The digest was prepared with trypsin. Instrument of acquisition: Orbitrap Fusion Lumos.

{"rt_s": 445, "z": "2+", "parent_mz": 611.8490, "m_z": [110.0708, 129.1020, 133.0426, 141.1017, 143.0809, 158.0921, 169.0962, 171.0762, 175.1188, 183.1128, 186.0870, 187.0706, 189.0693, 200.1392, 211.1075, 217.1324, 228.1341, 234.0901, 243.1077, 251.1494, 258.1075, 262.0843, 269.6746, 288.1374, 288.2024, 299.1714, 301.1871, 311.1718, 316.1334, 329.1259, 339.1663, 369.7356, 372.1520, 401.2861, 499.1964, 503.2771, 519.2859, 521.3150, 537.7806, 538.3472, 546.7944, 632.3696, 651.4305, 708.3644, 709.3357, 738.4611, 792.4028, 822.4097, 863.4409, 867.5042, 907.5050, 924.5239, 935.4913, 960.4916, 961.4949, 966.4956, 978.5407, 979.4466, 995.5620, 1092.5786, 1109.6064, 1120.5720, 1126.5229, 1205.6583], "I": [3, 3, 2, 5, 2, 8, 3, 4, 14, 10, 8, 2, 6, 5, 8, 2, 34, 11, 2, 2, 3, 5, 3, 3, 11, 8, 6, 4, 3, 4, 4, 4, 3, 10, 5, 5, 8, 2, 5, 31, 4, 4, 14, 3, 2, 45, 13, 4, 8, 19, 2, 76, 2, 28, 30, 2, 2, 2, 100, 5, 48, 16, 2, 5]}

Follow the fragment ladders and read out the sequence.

For the precursor at m/z 611.8490 in charge state 2+, the neutral mass is 1221.683 Da.

With water plus a proton (19.018) as the starting point, the y ladder from the C-terminus reads:
y1 175.1188: +156.1010 = R
y2 288.2024: +113.0836 = L/I
y3 401.2861: +113.0837 = L/I
y4 538.3472: +137.0611 = H
y5 651.4305: +113.0833 = L/I
y6 738.4611: +87.0306 = S
y7 867.5042: +129.0431 = E
y8 924.5239: +57.0197 = G
y9 995.5620: +71.0381 = A
y10 1109.6064: +114.0444 = N
Going from the last y ion to the whole peptide (MH+): 113.08 = L/I

The b series goes from the N-terminus, and its starting value is a proton (1.007):
b2 228.1341: +227.1268 = a gap, perhaps A + R, or L/I + N, or Q + V
b3 299.1714: +71.0373 = A
b(n) 822.4097: +523.2383 = residues not identified by this step
b(n) 935.4913: +113.0816 = L/I
MH+ - H2O - last b ion: 269.19 = a gap, perhaps L/I + R

matched_peptide = INAGESIHIIR; calculated_mass = 1221.683 Da. The masses do not tell L from I, so that choice is not read from the ladders.

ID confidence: high, 99%
What each peak is: 995.5620 [y9], 924.5239 [y8], 1109.6064 [y10], 738.4611 [y6], 228.1341 [b2], 538.3472 [y4], 867.5042 [y7], 651.4305 [y5], 175.1188 [y1], 288.2024 [y2], 401.2861 [y3], 186.0870 [internal-NA], 158.0921 [y1-NH3], 211.1075 [b2-NH3], 299.1714 [b3], 200.1392 [a2], 1092.5786 [y10-NH3], 369.7356 [y6 2+], 546.7944 [y10-NH3 2+], 822.4097 [b8], 339.1663 [b4-NH3], 110.0708 [imm. H], 258.1075 [internal-AGE], 372.1520 [internal-NAGE], 907.5050 [y8-NH3], 935.4913 [b9], 243.1077 [internal-NAG], 978.5407 [y9-NH3], 187.0706 [internal-GE], 521.3150 [y4-NH3], 251.1494 [internal-IH]